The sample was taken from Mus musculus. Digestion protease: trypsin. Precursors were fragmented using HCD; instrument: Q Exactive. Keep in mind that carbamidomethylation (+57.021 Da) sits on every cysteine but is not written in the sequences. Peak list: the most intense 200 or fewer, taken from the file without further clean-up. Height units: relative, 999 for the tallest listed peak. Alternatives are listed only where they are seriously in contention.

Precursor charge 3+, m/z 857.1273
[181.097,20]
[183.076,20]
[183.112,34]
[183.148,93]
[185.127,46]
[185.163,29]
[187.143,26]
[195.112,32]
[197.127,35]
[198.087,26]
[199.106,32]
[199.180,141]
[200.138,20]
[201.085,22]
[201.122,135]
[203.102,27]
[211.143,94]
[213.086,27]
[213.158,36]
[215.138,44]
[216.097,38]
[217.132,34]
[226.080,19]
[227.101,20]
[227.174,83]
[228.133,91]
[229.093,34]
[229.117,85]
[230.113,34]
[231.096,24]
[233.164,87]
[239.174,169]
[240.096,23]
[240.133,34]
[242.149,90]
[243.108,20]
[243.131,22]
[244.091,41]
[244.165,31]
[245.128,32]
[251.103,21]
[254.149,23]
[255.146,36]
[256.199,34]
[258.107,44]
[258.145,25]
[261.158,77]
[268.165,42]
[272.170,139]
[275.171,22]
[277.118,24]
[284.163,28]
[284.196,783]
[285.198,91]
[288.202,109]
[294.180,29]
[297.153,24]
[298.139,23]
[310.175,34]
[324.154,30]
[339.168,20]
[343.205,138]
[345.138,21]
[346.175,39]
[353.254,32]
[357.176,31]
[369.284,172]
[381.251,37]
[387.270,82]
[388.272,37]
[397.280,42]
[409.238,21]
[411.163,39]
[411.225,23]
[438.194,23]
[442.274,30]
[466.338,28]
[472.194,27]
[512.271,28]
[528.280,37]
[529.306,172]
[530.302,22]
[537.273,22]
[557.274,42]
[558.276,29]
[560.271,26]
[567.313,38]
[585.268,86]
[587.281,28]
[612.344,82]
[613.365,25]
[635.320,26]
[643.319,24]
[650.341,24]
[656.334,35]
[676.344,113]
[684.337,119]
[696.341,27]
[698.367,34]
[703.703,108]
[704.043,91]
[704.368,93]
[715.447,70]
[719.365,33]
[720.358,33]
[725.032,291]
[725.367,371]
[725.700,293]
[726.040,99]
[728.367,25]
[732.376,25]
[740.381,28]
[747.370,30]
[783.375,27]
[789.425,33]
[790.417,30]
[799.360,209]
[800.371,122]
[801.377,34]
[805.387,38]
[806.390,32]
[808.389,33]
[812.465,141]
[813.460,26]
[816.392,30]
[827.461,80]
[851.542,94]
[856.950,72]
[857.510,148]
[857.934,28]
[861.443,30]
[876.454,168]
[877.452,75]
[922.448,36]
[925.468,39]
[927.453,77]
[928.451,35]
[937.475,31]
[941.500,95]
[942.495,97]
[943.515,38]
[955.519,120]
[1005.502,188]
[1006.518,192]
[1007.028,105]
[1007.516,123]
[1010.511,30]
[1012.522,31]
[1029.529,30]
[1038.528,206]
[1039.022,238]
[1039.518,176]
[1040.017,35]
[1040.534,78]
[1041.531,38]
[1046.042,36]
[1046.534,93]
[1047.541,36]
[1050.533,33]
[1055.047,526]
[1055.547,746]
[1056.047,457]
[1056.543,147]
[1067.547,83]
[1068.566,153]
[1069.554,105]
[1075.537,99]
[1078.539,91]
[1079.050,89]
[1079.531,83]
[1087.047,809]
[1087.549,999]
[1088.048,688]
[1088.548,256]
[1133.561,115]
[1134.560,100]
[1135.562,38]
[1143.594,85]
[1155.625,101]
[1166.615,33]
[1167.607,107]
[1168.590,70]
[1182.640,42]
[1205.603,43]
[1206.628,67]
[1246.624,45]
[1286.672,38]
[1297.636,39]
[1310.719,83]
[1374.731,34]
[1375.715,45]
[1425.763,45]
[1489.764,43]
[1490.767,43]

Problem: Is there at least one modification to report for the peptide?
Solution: Yes, the peptide has oxidation on M18.

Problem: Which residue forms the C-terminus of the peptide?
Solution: R = arginine.

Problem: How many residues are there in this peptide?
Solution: Its length is 23 residues.

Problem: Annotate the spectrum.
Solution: 1087.549 y19^2 M+1, 1087.047 y19^2, 284.196 b3, 1055.547 b19-H2O^2, 1088.048 y19^2 M+2, 1055.047 y19-CH4SO^2, 1056.047 b19-H2O^2 M+1, 1088.548 y19^2 M+3, 1039.022 y18^2 M+1, 1038.528 y18^2, 1006.518 y18-CH4SO^2, 1005.502 y9, 1039.518 y18^2 M+2, 369.284 a4, 529.306 y5, 876.454 y8, 1056.543 b19-H2O^2 M+2, 272.170 y2, 343.205 y3, 684.337 internal PPENFV, 1133.561 y10, 676.344 y6, 1069.554 y10-CH4SO, 1007.028 y18-CH4SO^2 M+1, 1134.560 y10 M+1, 941.500 y9-CH4SO, 285.198 b3 M+1, 1078.539 y19-NH3^2, 1079.050 y19-NH3^2 M+1, 585.268 internal PPENF, 1143.594 y20^2, 612.344 y6-CH4SO, 877.452 y8 M+1, 1425.763 y13-CH4SO, 1246.624 y11, 1490.767 y13 M+1, 1489.764 y13, 397.280 b4, 1182.640 y11-CH4SO, 268.165 internal VAP, 925.468 y16^2, 1135.562 y10 M+2, 381.251 internal GILP, 255.146 y2-NH3, 1040.017 y18^2 M+3, 1374.731 y12, 256.199 a3, 240.133 internal SVA-H2O, 789.425 y7, 1012.522 b18-NH3^2, 442.274 y4, 324.154 internal PPE, 1029.529 y18-H2O^2, 512.271 y5-NH3, 587.281 internal PENFV, 258.145 internal SVA, 438.194 internal PPEN, 345.138 internal QES

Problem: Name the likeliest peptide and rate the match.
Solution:
- LGILPPENFVDKLQESLM[Oxidation]SVAPR, probability 99%

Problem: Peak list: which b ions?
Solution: b3 and b4.